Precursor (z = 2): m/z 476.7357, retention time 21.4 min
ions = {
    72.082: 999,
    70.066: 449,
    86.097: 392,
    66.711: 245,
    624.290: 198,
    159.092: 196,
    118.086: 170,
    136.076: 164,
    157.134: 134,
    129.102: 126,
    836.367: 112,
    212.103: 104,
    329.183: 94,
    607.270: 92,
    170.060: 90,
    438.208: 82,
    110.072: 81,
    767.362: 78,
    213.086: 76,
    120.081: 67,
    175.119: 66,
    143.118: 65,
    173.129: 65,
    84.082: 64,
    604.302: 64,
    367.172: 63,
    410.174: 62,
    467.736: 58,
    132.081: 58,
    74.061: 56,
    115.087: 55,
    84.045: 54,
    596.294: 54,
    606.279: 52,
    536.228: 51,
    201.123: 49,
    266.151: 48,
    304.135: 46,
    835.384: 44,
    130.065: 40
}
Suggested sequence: none found
Measured neutral mass: 951.457 Da

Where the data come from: Sample: Caulobacter vibrioides. Sample conditions: strain: NA1000 derivative; material: cells; extract: anti-FLAG co-immunoprecipitation after formaldehyde crosslinking. Peptides were generated by digestion with trypsin. Spectra were acquired by HCD fragmentation; the instrument was Q Exactive Plus.